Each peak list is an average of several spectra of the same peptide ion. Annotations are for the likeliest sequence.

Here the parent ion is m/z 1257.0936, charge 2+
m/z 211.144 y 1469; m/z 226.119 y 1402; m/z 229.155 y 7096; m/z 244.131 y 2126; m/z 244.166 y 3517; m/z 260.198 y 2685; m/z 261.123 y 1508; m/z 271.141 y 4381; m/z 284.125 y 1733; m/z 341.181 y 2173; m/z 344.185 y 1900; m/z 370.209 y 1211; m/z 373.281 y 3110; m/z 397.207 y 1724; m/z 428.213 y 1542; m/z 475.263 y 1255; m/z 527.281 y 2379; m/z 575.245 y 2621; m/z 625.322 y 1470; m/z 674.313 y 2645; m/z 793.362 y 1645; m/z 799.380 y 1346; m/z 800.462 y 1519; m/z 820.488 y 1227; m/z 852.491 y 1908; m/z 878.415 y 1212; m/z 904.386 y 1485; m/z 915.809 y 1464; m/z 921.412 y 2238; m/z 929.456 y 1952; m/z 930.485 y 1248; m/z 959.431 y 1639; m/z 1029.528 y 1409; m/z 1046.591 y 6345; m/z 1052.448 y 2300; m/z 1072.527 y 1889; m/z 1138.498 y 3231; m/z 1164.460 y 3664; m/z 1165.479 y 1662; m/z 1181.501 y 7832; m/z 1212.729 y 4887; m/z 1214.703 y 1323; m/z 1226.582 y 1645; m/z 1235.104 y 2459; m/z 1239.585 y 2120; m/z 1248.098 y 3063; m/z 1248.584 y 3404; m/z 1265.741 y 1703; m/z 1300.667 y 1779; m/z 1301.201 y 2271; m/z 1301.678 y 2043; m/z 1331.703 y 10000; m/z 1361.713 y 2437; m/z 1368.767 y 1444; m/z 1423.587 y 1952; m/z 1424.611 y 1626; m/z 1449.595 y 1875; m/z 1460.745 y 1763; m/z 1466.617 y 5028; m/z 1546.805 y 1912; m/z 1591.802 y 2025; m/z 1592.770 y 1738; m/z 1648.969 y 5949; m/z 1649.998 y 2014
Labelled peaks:
260.198,y2+
284.125,int EPG
373.281,y3+
575.245,int PESFN
674.313,int PESFNV
820.488,y7+
878.415,b8+
1046.591,y9+
1164.460,b10-H2O+
1165.479,b10-H2O+ 13C
1248.098,parent-H2O++
1248.584,parent-NH3++
1331.703,y12+
1449.595,b13-H2O+
1460.745,y13+
Possible peptides: {"NIVDGNHQM[Carboxy]EPGMPESFNVLLK": "90%"}
Matched intensity: 29% | From protein: DNA-directed RNA polymerase subunit beta (rpoB, P0A8V2) | Residues: 1307-1328 | Protein's organism: Escherichia coli

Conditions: The sample was sourced from Escherichia coli. Which fragmentation method? HCD.